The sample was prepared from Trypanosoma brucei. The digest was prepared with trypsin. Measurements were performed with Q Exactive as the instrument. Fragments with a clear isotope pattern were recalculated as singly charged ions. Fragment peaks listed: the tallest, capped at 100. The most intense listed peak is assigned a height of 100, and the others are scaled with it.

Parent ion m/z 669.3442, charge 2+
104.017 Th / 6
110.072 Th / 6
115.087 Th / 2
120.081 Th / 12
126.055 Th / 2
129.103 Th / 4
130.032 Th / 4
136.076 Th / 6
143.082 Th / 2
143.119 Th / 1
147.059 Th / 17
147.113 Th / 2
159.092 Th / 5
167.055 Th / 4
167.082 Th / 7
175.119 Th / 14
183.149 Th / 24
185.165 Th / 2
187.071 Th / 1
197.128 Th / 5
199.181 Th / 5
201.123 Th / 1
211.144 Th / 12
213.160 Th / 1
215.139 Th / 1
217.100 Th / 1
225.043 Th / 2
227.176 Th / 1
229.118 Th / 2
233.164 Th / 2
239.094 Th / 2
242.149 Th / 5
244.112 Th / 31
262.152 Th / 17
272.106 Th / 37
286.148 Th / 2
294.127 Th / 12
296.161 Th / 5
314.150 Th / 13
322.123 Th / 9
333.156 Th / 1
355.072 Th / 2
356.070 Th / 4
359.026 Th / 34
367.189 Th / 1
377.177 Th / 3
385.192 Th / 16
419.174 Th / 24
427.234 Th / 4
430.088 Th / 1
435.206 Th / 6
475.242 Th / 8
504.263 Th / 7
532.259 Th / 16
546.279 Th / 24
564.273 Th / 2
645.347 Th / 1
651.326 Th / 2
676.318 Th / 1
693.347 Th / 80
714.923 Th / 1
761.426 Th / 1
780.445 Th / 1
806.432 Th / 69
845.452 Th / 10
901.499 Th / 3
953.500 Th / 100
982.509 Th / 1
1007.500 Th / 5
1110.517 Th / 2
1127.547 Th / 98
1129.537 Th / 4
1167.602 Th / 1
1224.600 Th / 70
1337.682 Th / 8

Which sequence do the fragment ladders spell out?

The precursor has m/z 669.3442 and charge 2+, which gives a neutral mass of 1336.674 Da.

Stepping through the y ions from the C-terminus, beginning from water plus a proton (19.018):
y1 175.119: +156.101 = R
y3 475.242: +300.123 = maybe H + Y, or N + W; order not shown
y4 546.279: +71.037 = A
y5 693.347: +147.068 = F
y6 806.432: +113.085 = L/I
y7 953.500: +147.068 = F
y 1127.547: +174.047 = maybe S + S
y 1224.600: +97.053 = P
Whole peptide (MH+) minus the last y ion: 113.08 = L/I

Take a proton (1.007) as the start and read the b series from the N-terminus:
b2 211.144: +210.137 = maybe L/I + P; order not shown
b 385.192: +174.048 = maybe S + S
b 532.259: +147.067 = F
b 645.347: +113.088 = L/I

That gives LP<gap 174.048>FLFA<gap 300.123>R; these steps do not settle the rest. Mass does not tell L from I, so L stands for either.

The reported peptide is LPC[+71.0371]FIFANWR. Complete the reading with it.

174.048 Da is C[+71.0371], whose residues add up to 174.046.
300.123 Da is NW, whose residues add up to 300.122.
The whole peptide comes to 1336.675 Da, against 1336.674 measured.

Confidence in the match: highly likely
Explained peaks:
m/z 120.081: imm. F
m/z 159.092: imm. W
m/z 175.119: y1
m/z 183.149: a2
m/z 211.144: b2
m/z 244.112: int(PC[+71.0371]-CO)
m/z 272.106: int(PC[+71.0371])
m/z 294.127: int(C[+71.0371]F-CO)
m/z 322.123: int(C[+71.0371]F)
m/z 333.156: int(FAN)
m/z 385.192: b3
m/z 419.174: int(PC[+71.0371]F)
m/z 435.206: int(C[+71.0371]FI)
m/z 475.242: y3
m/z 504.263: a4
m/z 532.259: b4
m/z 546.279: y4
m/z 564.273: y8 2+
m/z 645.347: b5
m/z 676.318: y5-NH3
m/z 693.347: y5
m/z 806.432: y6
m/z 953.500: y7
m/z 1110.517: y8-NH3
m/z 1127.547: y8
m/z 1224.600: y9
m/z 1337.682: parent